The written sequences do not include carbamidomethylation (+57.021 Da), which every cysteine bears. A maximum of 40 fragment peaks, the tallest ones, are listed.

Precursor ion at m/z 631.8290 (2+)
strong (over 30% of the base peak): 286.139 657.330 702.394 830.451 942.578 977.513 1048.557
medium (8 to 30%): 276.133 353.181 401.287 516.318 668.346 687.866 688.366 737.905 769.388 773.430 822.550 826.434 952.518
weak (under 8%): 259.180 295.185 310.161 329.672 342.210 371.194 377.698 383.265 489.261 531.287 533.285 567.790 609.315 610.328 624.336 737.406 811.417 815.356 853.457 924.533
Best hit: DVAFGAWDIIR
Conf.: almost certain, 99%
PTMs: none
Formula: C59H87N15O16
Theoretical neutral mass: 1261.6455 Da
Precursor mass error: -1.6 ppm
Intensity explained: 54%
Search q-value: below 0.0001
Neutral mass: 1261.643 Da
Order taken from the database: D1-V2, I9-R11
Assignments: 830.451 [y7], 977.513 [y8], 1048.557 [y9], 286.139 [b3], 702.394 [y5], 773.430 [y6], 401.287 [y3], 276.133 [AFG internal], 516.318 [y4], 489.261 [y8^2]

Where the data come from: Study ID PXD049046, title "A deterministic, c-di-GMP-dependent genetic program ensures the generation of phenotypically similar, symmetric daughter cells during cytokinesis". Species: Myxococcus xanthus. Experimental condition: material: cells; treatment: biotin 100 µM and cephalexin 35 µg/ml; time: 4 h; medium: 1% CTT liquid medium; extract: streptavidin enrichment of biotinylated proteins, on-bead tryptic digest. The proteins were cleaved with trypsin. Instrument = Orbitrap Exploris 480; fragmentation = HCD.